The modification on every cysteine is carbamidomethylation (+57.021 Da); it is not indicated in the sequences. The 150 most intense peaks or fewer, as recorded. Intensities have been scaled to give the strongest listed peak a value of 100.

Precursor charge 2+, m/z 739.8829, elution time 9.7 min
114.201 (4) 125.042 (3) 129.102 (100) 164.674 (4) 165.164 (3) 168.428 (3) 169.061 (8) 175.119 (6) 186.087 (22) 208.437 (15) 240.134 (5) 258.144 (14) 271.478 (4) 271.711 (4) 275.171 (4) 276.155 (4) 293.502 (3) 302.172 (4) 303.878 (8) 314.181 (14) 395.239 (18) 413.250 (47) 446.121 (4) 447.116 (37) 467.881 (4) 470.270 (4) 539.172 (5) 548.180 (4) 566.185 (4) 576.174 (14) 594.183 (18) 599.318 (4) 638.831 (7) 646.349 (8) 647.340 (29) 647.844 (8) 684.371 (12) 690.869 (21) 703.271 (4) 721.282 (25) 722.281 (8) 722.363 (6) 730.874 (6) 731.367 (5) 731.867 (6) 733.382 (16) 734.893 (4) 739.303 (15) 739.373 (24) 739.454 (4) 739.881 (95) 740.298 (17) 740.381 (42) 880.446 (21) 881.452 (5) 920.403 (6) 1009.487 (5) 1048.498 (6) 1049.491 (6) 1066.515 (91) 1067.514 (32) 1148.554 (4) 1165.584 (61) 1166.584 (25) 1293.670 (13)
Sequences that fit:
1. GQKVGEFSGANKEK	99%
Mods: none
Formula: C63H103N19O22
Error: -0.9 ppm
Intensity explained: 69%
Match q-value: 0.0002
Protein match: Thioredoxin (TXN, P10599)
Organism: Homo sapiens
Precursor neutral mass: 1477.751 Da
Residues whose order the peaks leave open: G1-Q2, G9-K12, E13-K14
Peak assignments:
129.102  y1-H2O
169.061  b2-NH3
186.087  b2
258.144  y2-H2O
276.155  y2
314.181  b3
395.239  b4-H2O
413.250  b4
470.270  b5
599.318  b6
638.831  y12-NH3 2+
646.349  y6
647.340  y12 2+
647.844  y12 2+ 13C
730.874  prec-H2O 2+
733.382  y7
739.881  prec 2+
740.381  prec 2+ 13C
880.446  y8
881.452  y8 13C
1009.487  y9
1048.498  y10-H2O
1066.515  y10
1067.514  y10 13C
1148.554  y11-NH3
1165.584  y11
1166.584  y11 13C
1293.670  y12

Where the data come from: Organism of origin: Homo sapiens. Sample details: material: right atrium biopsy; clinical group: mitral valve regurgitation; fraction: 4. Digestion: trypsin. Acquisition details: instrument Q Exactive, fragmentation HCD.